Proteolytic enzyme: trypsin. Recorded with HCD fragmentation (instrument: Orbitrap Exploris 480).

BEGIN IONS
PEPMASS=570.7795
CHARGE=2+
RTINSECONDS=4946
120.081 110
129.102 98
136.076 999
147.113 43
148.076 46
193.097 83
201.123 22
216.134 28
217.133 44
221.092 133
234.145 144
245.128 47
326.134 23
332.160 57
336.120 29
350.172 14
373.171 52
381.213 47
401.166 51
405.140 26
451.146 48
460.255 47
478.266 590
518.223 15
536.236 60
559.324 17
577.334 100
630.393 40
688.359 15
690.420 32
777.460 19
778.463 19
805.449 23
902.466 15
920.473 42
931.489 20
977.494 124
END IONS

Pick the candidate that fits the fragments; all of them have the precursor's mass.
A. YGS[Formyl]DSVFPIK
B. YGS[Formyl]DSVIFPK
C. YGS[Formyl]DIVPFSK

Option C: YGS[Formyl]DIVPFSK.

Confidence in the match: very likely
Ions assigned: 147.113 y1, 234.145 y2, 381.213 y3, 478.266 y4, 577.334 y5, 690.420 y6, 805.449 y7, 920.473 y8, 977.494 y9, 221.092 b2, 336.120 b3, 451.146 b4, 129.102 y1-H2O, 216.134 y2-H2O, 460.255 y4-H2O, 559.324 y5-H2O, 902.466 y8-H2O, 193.097 a2, 217.133 internal PF-CO, 245.128 internal PF, 332.160 internal PFS, 401.166 internal GS[Formyl]DI, 120.081 imm F, 136.076 imm Y